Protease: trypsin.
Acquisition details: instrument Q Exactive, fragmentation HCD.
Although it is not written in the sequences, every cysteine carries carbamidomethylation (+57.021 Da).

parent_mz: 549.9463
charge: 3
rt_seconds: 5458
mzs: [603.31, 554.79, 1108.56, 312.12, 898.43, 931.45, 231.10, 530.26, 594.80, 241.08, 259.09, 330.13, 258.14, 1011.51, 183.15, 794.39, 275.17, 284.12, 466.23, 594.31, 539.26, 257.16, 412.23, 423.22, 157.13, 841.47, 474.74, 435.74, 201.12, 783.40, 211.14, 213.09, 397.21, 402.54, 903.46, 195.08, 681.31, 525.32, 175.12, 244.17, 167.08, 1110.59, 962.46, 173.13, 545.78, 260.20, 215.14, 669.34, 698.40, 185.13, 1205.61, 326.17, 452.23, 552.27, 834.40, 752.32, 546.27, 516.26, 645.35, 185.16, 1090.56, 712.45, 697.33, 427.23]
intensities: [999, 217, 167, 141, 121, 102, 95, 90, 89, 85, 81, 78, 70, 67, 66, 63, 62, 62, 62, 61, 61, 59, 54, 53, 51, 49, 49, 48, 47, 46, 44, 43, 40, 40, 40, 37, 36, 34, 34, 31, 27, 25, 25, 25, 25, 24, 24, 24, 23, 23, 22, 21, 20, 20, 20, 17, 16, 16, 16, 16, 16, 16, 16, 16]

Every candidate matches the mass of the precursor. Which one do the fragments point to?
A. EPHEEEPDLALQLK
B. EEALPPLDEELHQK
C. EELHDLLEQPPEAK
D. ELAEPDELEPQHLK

The answer is EEALPPLDEELHQK, option B.

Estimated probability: 99%
Marked peaks:
603.31 y10++
554.79 y9++
1108.56 y9
312.12 b3-H2O
898.43 y7
231.10 a2
594.80 y10-NH3++
241.08 b2-H2O
259.09 b2
330.13 b3
258.14 y2-NH3
1011.51 y8
183.15 internal-LP-CO
275.17 y2
594.31 y10-H2O++
257.16 y2-H2O
412.23 y3
423.22 internal-PPLD
157.13 internal-AL-CO
783.40 y6
211.14 internal-LP
681.31 internal-PPLDEE
525.32 y4
545.78 y9-H2O++
185.13 internal-AL
1205.61 y10
326.17 internal-PLD
552.27 internal-PPLDE
546.27 y9-NH3++
1090.56 y9-H2O